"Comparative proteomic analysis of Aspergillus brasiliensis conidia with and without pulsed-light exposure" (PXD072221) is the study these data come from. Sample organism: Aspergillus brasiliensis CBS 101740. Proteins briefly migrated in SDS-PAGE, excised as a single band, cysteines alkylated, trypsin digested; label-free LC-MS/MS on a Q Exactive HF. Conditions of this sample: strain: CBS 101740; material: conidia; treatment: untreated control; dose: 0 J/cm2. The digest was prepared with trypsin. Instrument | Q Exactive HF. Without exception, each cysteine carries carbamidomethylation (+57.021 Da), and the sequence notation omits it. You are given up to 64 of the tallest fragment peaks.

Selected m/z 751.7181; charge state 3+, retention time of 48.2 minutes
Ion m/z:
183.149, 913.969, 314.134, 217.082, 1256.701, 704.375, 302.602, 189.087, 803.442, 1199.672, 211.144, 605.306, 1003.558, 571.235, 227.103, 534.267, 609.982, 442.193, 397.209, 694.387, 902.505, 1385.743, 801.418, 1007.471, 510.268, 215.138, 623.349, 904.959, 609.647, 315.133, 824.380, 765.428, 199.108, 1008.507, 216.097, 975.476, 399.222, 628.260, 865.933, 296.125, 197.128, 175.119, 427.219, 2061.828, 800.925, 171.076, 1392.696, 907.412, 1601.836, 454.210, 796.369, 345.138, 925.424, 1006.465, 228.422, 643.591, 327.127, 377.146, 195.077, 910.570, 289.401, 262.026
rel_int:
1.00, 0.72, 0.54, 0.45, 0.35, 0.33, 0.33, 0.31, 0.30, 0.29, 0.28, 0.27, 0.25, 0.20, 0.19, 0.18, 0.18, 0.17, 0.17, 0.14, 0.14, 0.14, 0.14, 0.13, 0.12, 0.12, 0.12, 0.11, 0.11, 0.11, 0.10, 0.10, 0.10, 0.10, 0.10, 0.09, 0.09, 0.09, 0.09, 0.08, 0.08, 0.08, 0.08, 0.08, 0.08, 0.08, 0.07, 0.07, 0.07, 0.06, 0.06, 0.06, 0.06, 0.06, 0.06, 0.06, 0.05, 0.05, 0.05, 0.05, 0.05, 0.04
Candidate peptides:
  SEPIPESQEGPVTVVVAHSYK | 0.99
Error: -0.0 ppm; Protein match: Protein disulfide-isomerase (ASPBRDRAFT_191653, A0A1L9UUR7); Location: 350-370; Species: Aspergillus brasiliensis; Neutral mass: 2252.132 Da
Ion assignments: 397.209 -> y3; 199.108 -> y3²⁺; 534.267 -> y4; 605.306 -> y5; 704.375 -> y6; 803.442 -> y7; 902.505 -> y8; 1003.558 -> y9; 1199.672 -> y11; 1256.701 -> y12; 1385.743 -> y13; 800.925 -> y15²⁺; 913.969 -> y17²⁺; 217.082 -> b2; 314.134 -> b3; 427.219 -> b4; 904.959 -> y17-H2O²⁺; 296.125 -> b3-H2O; 189.087 -> a2; 399.222 -> a4; 183.149 -> PI-CO internal; 197.128 -> PV internal; 211.144 -> PI internal; 216.097 -> SQ internal; 227.103 -> EP internal; 327.127 -> ESQ-H2O internal; 345.138 -> ESQ internal; 442.193 -> PESQ internal; 571.235 -> PESQE internal; 628.260 -> PESQEG internal
Another precursor seems to contribute: EIGSSM[Oxidation]DKPSSINEAAITSFR (3+, m/z 752.69): 175.119 -> y1; 510.268 -> y4; 623.349 -> y5; 694.387 -> y6; 765.428 -> y7; 1008.507 -> y9